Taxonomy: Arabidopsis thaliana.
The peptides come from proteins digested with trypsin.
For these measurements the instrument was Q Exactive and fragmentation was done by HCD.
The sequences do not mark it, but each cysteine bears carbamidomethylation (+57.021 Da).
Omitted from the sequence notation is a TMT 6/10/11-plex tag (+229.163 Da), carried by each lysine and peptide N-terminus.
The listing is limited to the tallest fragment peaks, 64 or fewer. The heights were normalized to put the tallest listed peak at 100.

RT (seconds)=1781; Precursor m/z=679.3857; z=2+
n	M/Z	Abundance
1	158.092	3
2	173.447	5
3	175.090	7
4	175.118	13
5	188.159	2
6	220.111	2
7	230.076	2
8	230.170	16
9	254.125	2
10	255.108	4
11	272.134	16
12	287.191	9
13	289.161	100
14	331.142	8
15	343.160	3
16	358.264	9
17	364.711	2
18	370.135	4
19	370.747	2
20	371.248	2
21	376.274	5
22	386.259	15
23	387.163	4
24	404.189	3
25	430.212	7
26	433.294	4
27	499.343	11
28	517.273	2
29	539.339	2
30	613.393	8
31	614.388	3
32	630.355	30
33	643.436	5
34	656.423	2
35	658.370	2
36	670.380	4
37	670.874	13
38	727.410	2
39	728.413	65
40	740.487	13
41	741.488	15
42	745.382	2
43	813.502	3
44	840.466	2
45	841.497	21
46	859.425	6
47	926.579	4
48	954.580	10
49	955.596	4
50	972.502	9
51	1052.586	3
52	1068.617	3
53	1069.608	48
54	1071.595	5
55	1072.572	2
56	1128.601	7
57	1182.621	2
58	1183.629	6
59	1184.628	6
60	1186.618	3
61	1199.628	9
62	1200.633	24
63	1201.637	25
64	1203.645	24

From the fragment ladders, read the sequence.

For precursor m/z 679.3857 and charge 2+: neutral mass 1356.757 Da.

y ladder, read from the C-terminal end, beginning with water plus a proton (19.018):
y1 175.118: +156.100 = R
y2 289.161: +114.043 = N
y3 404.189: +115.028 = D
y4 517.273: +113.084 = L/I
y5 630.355: +113.082 = L/I
y6 745.382: +115.027 = D
y7 859.425: +114.043 = N
y8 972.502: +113.077 = L/I
Last y ion to MH+: 385.26 = a gap that fits R, or G + V, after taking off the terminal +229.16 (order open)

b ions in order from the N-terminus, measured from a proton (1.007):
b1 287.191: +286.184 = G with the terminal +229.16
b2 386.259: +99.068 = V
b3 499.343: +113.084 = L/I
b5 728.413: +229.070 = a gap that fits D + N (order open)
b6 841.497: +113.084 = L/I
b7 954.580: +113.083 = L/I
b8 1069.608: +115.028 = D
MH+ minus water minus the last b ion: 270.15 = a gap that fits N + R (order open)

Match: GVLNDLLDNR, calculated mass 1356.756 Da. Caveat: nothing in these steps tells L from I.

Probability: 99%
Peak labels:
- 289.161: y2
- 728.413: b5
- 1069.608: b8
- 630.355: y5
- 841.497: b6
- 272.134: y2-NH3
- 230.170: tag ion
- 386.259: b2
- 670.874: prec-NH3^2
- 175.118: y1
- 499.343: b3
- 954.580: b7
- 358.264: a2
- 972.502: y8
- 287.191: b1
- 430.212: y7^2
- 859.425: y7
- 670.380: prec-H2O^2
- 387.163: y3-NH3
- 926.579: a7
- 158.092: y1-NH3
- 813.502: a6
- 404.189: y3
- 1052.586: b8-NH3
- 343.160: int(LND)
- 745.382: y6
- 230.076: int(ND)
- 517.273: y4